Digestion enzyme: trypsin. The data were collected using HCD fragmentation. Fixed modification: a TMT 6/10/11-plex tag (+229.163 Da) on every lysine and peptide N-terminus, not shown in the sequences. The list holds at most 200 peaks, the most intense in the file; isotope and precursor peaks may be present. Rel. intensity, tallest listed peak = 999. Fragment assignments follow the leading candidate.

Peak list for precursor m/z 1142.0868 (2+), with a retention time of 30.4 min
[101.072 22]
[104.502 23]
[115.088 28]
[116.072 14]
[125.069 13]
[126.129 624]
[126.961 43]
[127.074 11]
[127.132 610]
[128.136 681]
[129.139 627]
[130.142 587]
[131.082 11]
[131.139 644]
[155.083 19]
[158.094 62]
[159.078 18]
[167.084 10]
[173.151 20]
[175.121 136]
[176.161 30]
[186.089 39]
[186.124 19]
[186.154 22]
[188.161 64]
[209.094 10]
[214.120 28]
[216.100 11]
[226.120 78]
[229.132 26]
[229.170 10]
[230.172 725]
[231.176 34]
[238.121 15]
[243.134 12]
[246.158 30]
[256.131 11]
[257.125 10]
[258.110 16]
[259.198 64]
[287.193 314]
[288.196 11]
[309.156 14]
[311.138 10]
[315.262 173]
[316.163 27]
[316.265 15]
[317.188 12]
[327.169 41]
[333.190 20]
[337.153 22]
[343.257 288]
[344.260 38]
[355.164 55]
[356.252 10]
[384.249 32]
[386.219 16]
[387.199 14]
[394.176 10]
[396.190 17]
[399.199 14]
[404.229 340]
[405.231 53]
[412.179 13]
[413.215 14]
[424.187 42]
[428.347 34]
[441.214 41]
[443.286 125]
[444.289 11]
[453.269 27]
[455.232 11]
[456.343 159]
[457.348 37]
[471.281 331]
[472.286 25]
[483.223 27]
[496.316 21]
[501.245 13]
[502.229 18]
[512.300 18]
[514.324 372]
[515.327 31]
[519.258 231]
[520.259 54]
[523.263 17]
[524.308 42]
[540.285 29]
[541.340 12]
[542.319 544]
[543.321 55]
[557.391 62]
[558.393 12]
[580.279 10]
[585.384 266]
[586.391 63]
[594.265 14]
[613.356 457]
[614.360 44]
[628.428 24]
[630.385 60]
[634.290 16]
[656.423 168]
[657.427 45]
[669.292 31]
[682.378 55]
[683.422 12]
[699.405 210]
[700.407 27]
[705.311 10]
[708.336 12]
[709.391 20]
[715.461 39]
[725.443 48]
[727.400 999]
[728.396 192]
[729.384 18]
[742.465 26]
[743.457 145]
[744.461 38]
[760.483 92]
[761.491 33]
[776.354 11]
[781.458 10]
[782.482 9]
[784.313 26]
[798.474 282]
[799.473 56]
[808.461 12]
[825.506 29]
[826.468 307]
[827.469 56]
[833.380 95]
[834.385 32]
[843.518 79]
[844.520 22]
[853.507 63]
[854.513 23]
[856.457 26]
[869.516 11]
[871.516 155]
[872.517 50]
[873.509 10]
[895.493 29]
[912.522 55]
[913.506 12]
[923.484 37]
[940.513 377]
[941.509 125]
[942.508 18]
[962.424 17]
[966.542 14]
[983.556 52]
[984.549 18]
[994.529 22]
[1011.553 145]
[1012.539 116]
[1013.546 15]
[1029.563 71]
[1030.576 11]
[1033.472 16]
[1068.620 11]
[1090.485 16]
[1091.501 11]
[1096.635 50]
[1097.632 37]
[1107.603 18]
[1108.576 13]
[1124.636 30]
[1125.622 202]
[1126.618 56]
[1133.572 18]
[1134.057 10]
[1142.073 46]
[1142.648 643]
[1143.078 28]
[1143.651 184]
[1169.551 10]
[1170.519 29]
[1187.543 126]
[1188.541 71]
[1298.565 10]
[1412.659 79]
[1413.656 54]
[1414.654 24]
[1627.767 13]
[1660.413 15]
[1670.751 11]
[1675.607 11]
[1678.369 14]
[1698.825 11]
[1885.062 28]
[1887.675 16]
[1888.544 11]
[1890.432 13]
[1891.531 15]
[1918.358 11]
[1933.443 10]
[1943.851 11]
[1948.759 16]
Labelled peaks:
ion	m/z
cleaved tag	230.172
reporter	128.136
reporter	131.139
reporter	129.139
reporter	126.129
reporter	127.132
reporter	130.142
y4	404.229
b1	343.257
b3	585.384
y5	519.258
a1	315.262
b4	656.423
b2	456.343
b6	871.516
b5	743.457
y1	175.121
y13	1187.543
y9	833.380
a6	843.518
y15	1412.659
internal PGA	226.120
y13 M+1	1188.541
b6-H2O	853.507
b3 M+1	586.391
y1-NH3	158.094
a3	557.391
internal PGAE	355.164
y5 M+1	520.259
y15 M+1	1413.656
y4 M+1	405.231
b6 M+1	872.517
b8	1096.635
b5-H2O	725.443
b4 M+1	657.427
internal SQPQ	441.214
a5	715.461
b1 M+1	344.260
b5 M+1	744.461
b8 M+1	1097.632
b2 M+1	457.348
cleaved tag M+1	231.176
a2	428.347
y9 M+1	834.385
y2	246.158
y13-NH3	1170.519
y3-NH3	316.163
internal PGAEGA	483.223
y2-NH3	229.132
a4	628.428
y15 M+2	1414.654
b6-H2O M+1	854.513
a6 M+1	844.520
Imm-Q	101.072
y3	333.190
y5-NH3	502.229
precursor-NH3^2	1133.572
y10	962.424
y12	1090.485
y11	1033.472
internal GAE	258.110
y4-H2O	386.219
y6	634.290
a1 M+1	316.265
y4-NH3	387.199
y5-H2O	501.245
a3 M+1	558.393
y8	776.354
y14-NH3	1298.565
internal PQPGAE	580.279
Rank 1: LLEASQPQPGAEGAADDASAR
Probability correct: 0.99
PTMs: only the fixed ones
Molecular formula: C92[13C]4H156N27[15N]O36
Calculated mass: 2282.1342 Da
Precursor error: +10.9 ppm
Explained intensity: 50%
Bond coverage: 18 of 20
Order not shown by the fragments: P7-Q8